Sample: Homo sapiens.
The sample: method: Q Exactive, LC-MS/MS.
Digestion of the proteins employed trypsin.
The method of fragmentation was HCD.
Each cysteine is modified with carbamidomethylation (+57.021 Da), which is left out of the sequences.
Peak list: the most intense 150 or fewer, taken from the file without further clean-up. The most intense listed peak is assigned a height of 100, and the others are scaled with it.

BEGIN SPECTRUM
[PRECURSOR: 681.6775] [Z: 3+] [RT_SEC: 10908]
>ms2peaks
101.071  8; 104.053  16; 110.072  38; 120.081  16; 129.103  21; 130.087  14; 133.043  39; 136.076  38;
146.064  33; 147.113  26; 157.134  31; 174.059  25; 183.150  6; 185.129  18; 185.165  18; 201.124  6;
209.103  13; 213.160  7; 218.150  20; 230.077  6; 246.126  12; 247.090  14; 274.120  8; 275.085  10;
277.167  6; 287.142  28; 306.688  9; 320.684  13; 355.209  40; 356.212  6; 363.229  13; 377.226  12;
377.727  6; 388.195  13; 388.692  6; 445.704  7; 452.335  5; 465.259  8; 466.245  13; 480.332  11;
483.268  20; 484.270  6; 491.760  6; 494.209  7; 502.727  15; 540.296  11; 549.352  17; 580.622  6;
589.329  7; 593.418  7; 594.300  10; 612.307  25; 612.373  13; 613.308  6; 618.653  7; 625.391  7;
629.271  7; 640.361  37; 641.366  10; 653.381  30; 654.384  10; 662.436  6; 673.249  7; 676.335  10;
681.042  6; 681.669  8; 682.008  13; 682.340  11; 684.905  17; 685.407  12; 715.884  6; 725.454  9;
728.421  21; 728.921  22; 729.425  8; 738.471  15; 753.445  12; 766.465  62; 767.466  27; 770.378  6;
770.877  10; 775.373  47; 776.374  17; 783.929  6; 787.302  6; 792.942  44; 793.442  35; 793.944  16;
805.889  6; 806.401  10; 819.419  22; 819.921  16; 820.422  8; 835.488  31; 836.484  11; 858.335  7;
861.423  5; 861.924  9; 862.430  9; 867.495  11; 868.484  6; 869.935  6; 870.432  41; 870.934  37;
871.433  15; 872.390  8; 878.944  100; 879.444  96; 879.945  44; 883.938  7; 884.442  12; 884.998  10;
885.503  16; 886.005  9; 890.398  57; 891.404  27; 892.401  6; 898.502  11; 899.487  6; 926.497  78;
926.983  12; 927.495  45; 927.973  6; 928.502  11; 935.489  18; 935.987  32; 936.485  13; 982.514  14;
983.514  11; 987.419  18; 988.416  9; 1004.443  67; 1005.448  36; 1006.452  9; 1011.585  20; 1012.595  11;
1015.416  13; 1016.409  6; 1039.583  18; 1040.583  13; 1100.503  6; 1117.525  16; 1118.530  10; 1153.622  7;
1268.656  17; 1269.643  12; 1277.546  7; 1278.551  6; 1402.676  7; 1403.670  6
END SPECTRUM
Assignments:
101.071	imm. Q
104.053	imm. M
110.072	imm. H
129.103	y1-H2O+
130.087	y1-NH3+
133.043	imm. C(cam)
136.076	imm. Y
146.064	a1+
147.113	y1+
174.059	b1+
201.124	y2-NH3+
209.103	internal HA
218.150	y2+
230.077	internal ND
246.126	internal IC-CO
274.120	internal IC
287.142	b2+
355.209	y3+
356.212	y3+ M+1
445.704	y7++
465.259	y4-H2O+
466.245	y4-NH3+
480.332	internal LPRL
483.268	y4+
484.270	y4+ M+1
494.209	y8-NH3++
502.727	y8++
540.296	b4+
594.300	y5-H2O+
612.307	y5+
613.308	y5+ M+1
640.361	internal PRLIC
641.366	internal PRLIC M+1
653.381	b5+
654.384	b5+ M+1
738.471	a6+
753.445	internal PRLICI
766.465	b6+
767.466	b6+ M+1
775.373	y6+
776.374	y6+ M+1
869.935	y14-H2O++
870.432	y14-NH3++
870.934	y14-NH3++ M+1
871.433	y14-NH3++ M+2
872.390	y7-H2O+
878.944	y14++
879.444	y14++ M+1
879.945	y14++ M+2
890.398	y7+
891.404	y7+ M+1
892.401	y7+ M+2
898.502	a7+
926.497	b7+
927.495	b7+ M+1
928.502	b7+ M+2
935.489	y15++
935.987	y15++ M+1
936.485	y15++ M+2
987.419	y8-NH3+
988.416	y8-NH3+ M+1
1004.443	y8+
1005.448	y8+ M+1
1006.452	y8+ M+2
1011.585	a8+
1012.595	a8+ M+1
1039.583	b8+
1040.583	b8+ M+1
1100.503	y9-NH3+
1117.525	y9+
1118.530	y9+ M+1
1153.622	b9+
1268.656	b10+
Hits:
1) [Acetyl]-MLPRLICINDYEQHAK (confidence 99%)
Mods: acetylation on the N-terminus; Monoisotopic mass: 2042.0078 Da; Mass error: +1.4 ppm; Explained intensity: 66%; Source protein: 2-Hydroxyacid oxidase 1 (HAO1, Q9UJM8); Protein positions: 1-16; Measured neutral mass: 2042.011 Da